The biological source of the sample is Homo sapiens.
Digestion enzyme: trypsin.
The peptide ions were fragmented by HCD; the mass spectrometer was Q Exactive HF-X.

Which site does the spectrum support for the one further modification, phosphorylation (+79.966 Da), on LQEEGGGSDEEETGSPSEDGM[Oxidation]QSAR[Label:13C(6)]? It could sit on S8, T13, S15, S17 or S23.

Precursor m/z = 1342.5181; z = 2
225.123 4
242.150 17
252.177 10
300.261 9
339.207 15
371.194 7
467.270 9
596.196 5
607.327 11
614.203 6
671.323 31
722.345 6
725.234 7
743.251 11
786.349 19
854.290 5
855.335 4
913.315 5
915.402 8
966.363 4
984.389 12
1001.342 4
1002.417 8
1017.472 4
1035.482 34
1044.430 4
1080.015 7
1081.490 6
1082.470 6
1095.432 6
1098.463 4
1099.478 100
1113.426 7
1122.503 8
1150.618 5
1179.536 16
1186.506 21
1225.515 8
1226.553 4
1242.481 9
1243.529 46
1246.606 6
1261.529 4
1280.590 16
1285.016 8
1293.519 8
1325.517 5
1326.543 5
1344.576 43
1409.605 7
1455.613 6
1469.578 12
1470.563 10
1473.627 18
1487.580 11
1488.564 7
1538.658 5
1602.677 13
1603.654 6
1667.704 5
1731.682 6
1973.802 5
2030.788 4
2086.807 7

On the basis of y13 at 1344.576, y14 at 1473.627 and y15 at 1602.677, the site that fits is S8, not T13. The signal assigned to y11 at 1186.506, y12 at 1243.529 and y13 at 1344.576 is compatible with S8 and not with S15. The ions y10 at 1099.478, y12 at 1243.529 and y13 at 1344.576 fit S8 and not S17. The peptide is LQEEGGGS[Phospho]DEEETGSPSEDGM[Oxidation]QSAR[Label:13C(6)]; the site is S8.

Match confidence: firm, 99%
What each peak is: b2-17 225.123, b2 242.150, y2 252.177, y3 339.207, b3 371.194, y4 467.270, y6-64 607.327, y6 671.323, y7 786.349, b9-98 855.335, y8 915.402, b10-98 984.389, y9 1002.417, y10-64 1035.482, y10-17 1082.470, y10 1099.478, b11-98 1113.426, y12-64 1179.536, y11 1186.506, y12-18 1225.515, b12-98 1242.481, y12 1243.529, parent-98^2+ 1293.519, y13-18 1326.543, y13 1344.576, y14-18 1455.613, y14 1473.627, b15-98 1487.580, y15-64 1538.658, y15 1602.677, y16-64 1667.704, y16 1731.682, y21-98 2086.807